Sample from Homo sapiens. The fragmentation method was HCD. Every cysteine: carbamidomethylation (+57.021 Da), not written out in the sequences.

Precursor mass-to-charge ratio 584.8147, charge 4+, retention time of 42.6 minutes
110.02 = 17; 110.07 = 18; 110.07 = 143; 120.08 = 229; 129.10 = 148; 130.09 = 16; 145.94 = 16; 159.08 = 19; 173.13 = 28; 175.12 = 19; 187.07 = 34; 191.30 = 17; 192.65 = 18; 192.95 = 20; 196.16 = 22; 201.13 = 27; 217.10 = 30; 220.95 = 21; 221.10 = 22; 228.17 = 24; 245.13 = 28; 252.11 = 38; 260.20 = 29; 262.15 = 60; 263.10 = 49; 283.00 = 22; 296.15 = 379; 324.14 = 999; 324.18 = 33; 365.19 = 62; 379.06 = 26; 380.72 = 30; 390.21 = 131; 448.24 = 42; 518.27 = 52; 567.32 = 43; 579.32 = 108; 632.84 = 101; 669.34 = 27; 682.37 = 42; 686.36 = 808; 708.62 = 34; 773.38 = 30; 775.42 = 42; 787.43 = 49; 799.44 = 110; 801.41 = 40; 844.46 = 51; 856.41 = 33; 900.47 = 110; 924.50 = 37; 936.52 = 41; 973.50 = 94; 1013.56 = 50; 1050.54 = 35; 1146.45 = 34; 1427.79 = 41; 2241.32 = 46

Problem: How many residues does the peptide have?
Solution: 22 residues.

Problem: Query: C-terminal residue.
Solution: Arginine, written R.

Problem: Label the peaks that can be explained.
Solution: 175.12 y1 +R | 390.21 y4 +ASG | 518.27 y5 +Q | 686.36 y7 +PA | 799.44 y8 +L | 1050.54 y10 +NH | 632.84 y12^2 +TL | 682.37 y13^2 +V | 775.42 y15^2 +GE | 263.10 b2 +FD | 787.43 b7 | 844.46 b8 +G | 973.50 b9 +E | 669.34 y7-NH3 | 159.08 internal AS | 173.13 internal TV-CO | 187.07 internal GE | 201.13 internal TV | 228.17 internal VK | 252.11 internal NH | 365.19 internal LNH | 110.07 imm H | 120.08 imm F

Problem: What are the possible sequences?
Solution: FDVKPTVGEVTLNHLPAQASGR
P(correct): 0.99

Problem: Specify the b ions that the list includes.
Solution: b2, b7, b8 and b9.

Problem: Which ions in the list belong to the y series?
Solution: y1, y4, y5, y7, y8, y10, y12, y13 and y15.

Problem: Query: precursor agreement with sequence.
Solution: The calculated m/z comes out at 584.8144, for an error of +0.5 ppm.

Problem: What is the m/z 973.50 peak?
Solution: That's b9 at m/z 973.50, in other words the first 9 residues (FDVKPTVGE), charge 1+.